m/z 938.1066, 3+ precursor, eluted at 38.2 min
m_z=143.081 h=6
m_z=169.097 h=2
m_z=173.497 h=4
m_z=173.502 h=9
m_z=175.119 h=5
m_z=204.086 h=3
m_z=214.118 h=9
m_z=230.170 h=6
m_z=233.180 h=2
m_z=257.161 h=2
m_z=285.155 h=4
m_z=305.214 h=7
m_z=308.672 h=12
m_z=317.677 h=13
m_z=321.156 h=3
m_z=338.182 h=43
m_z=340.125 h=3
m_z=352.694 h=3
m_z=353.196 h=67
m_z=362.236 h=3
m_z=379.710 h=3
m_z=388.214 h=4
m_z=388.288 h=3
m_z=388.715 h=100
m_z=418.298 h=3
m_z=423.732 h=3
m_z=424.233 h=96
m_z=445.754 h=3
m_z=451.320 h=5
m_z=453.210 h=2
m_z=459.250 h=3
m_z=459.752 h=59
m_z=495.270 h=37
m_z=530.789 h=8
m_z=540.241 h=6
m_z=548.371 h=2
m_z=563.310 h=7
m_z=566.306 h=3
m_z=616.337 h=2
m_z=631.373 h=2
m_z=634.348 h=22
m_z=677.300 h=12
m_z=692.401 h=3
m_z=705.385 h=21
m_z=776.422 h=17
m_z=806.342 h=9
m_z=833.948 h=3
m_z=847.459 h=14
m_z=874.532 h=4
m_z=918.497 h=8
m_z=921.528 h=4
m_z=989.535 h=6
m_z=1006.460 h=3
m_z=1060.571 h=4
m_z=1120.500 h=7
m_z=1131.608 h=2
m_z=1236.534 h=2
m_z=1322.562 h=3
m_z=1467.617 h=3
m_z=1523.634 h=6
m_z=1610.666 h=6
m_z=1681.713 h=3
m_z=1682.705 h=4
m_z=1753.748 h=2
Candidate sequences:
1. (tmtpro)-GGGSAAAAAAAAASGGSSDNSIEHSDYR: 99%
PTMs: a TMTpro tag on the N-terminus; Molecular formula: C107[13C]7H179N35[15N]2O46; Theoretical neutral mass: 2811.2980 Da; Mass error: -0.0 ppm; Bonds covered: 21 of 27; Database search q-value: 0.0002; Taxon: Rattus norvegicus; Residues whose order the peaks leave open: G2-S4, G15-S17, S18-D19, S21-I22
Peaks accounted for: 175.119 -> y1 | 214.118 -> internal-AAA | 285.155 -> internal-AAAA | 305.214 -> whole tag | 321.156 -> y2-NH3 | 338.182 -> y2 | 340.125 -> internal-HSD | 362.236 -> b1 | 453.210 -> y3 | 540.241 -> y4 | 563.310 -> b4 | 616.337 -> b5-H2O | 634.348 -> b5 | 677.300 -> y5 | 705.385 -> b6 | 776.422 -> b7 | 806.342 -> y6 | 847.459 -> b8 | 918.497 -> b9 | 989.535 -> b10 | 1006.460 -> y8 | 1060.571 -> b11 | 1120.500 -> y9 | 1131.608 -> b12 | 1322.562 -> y11 | 1523.634 -> y14 | 1610.666 -> y15 | 1681.713 -> y16 | 1682.705 -> y16 isotope

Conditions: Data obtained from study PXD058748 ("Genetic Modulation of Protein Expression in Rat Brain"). The sample comes from Rattus norvegicus. Recorded for this sample: material: whole brain. For digestion, trypsin was used. Instrument used: Orbitrap Fusion. Fragmentation used: HCD.